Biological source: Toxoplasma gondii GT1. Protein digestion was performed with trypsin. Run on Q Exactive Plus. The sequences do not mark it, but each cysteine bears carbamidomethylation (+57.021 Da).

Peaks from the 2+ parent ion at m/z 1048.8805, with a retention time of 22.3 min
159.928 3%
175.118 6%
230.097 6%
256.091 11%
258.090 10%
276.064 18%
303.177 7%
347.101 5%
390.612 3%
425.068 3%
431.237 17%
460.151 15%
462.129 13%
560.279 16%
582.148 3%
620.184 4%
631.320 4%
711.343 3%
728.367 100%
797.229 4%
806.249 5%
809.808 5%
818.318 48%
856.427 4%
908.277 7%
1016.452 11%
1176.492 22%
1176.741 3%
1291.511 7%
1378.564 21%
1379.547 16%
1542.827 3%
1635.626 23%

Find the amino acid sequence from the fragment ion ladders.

Precursor m/z 1048.8805 at 2+ works out to 2095.746 Da neutral mass.

y ions: C-terminus first, starting mass water plus a proton (19.018):
y1 175.118: +156.100 = R
y2 303.177: +128.059 = Q
y3 431.237: +128.060 = Q
y4 560.279: +129.042 = E
y5 631.320: +71.041 = A
y6 728.367: +97.047 = P
y7 856.427: +128.060 = Q
y8 1016.452: +160.025 = C(+57.02)
y9 1176.492: +160.040 = C(+57.02)
y10 1291.511: +115.019 = D
y? 1635.626: +344.115 = residues not identified by this step
The gap from the last y ion to the whole peptide (MH+) is 461.13, which corresponds to residues not identified by this step

With a proton (1.007) as the starting point, the b ladder from the N-terminus reads:
b2 276.064: +275.057 = tentatively C(+57.02) + D, order unknown
b3 347.101: +71.037 = A
b4 462.129: +115.028 = D
b? 806.249: +344.120 = residues not identified by this step

Putting the steps together: {275.057}AD{344.120}DCCQPAEQQR. This is not a full sequence.

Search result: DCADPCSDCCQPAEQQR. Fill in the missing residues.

- DC[Carbamidomethyl]: calculated 275.058, observed 275.057
- PC[Carbamidomethyl]S: calculated 344.115, observed 344.120
Its calculated mass is 2095.745 Da, and the precursor gives 2095.746.

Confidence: 0.99
Fragment annotation: 175.118 [y1+], 230.097 [PC-CO internal], 258.090 [PC internal], 276.064 [b2+], 303.177 [y2+], 347.101 [b3+], 431.237 [y3+], 460.151 [DPCS internal], 462.129 [b4+], 560.279 [y4+], 631.320 [y5+], 711.343 [y6-NH3+], 728.367 [y6+], 806.249 [b7+], 809.808 [y13-NH3++], 818.318 [y13++], 856.427 [y7+], 1016.452 [y8+], 1176.492 [y9+], 1291.511 [y10+], 1635.626 [y13+]